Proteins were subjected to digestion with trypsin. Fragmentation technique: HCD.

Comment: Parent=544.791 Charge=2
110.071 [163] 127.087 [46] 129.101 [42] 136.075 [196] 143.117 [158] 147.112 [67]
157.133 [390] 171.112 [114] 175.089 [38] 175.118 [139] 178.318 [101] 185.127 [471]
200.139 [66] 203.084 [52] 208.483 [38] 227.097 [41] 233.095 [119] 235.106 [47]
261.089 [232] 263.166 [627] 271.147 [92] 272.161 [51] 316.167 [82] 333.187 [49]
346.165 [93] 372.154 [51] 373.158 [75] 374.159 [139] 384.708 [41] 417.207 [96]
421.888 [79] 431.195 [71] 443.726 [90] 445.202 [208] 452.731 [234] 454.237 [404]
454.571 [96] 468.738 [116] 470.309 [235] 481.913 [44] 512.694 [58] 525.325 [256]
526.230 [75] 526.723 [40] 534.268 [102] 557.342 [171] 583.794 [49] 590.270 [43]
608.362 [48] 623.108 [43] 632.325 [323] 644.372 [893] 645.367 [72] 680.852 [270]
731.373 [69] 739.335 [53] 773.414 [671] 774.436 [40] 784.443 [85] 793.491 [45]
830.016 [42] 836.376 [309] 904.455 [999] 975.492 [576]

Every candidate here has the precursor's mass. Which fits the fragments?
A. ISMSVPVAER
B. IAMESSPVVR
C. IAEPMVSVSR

Candidate B.

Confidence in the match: near certain
Interpreted peaks:
- a2, 157.133
- internal AM-28, 175.089
- y1, 175.118
- b2, 185.127
- internal AM, 203.084
- internal ME-28, 233.095
- internal ME, 261.089
- b3, 316.167
- y8-18^2, 443.726
- y8^2, 452.731
- y4, 470.309
- y5, 557.342
- y6, 644.372
- y7, 773.414
- y8, 904.455
- y9, 975.492